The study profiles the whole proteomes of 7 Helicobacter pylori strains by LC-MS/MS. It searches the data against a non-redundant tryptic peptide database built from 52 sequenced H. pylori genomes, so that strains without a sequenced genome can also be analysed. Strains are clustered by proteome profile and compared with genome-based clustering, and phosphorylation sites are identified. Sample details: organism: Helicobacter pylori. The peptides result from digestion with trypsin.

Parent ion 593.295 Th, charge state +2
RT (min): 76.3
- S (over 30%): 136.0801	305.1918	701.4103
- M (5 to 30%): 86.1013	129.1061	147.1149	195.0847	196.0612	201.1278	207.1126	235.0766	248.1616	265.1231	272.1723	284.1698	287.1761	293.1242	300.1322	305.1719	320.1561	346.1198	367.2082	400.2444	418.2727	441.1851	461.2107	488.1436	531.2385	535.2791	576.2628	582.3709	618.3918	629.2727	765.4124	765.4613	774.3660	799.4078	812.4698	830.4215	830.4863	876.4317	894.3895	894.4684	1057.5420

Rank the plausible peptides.
GAYEM(+15.99)SLIGTK [99%]

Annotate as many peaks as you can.
136.0801 imm. Y, 147.1149 y1, 248.1616 y2, 287.1761 y3-H2O, 305.1918 y3, 418.2727 y4, 618.3918 y6, 765.4124 y7, 894.4684 y8, 1057.5420 y9

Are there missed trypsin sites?
Missed sites: 0.

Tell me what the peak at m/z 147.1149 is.
That's y1 at m/z 147.1149, in other words the last residue (K), charge 1+.